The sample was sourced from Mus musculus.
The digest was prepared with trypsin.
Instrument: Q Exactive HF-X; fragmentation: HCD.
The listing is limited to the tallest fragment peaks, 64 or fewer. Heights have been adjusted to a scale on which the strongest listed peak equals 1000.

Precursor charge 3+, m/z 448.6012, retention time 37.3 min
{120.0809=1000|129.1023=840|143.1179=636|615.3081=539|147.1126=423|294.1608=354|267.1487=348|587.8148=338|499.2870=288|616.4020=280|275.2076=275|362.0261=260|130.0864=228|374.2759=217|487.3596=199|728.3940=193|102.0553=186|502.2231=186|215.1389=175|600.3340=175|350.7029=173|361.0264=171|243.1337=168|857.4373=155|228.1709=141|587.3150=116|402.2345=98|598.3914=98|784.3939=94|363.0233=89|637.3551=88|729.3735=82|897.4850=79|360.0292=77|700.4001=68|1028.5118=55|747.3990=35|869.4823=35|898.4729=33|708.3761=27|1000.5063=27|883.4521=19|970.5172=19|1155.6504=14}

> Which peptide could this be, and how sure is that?
SERELLEIVKK, 0.99

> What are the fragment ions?
imm. E = 102.0553 | y1-H2O+ = 129.1023 | y1-NH3+ = 130.0864 | y1+ = 147.1126 | y2+ = 275.2076 | y3+ = 374.2759 | y4+ = 487.3596 | b4+ = 502.2231 | a5+ = 587.3150 | y5-H2O+ = 598.3914 | b5+ = 615.3081 | y5+ = 616.4020 | a6+ = 700.4001 | b6+ = 728.3940 | b7+ = 857.4373 | b8+ = 970.5172
Further peaks fit a co-eluting peptide: FFTPPASK, 2+, precursor 447.74. Ions: y4+ = 402.2345 | y5+ = 499.2870 | y6+ = 600.3340 | y7+ = 747.3990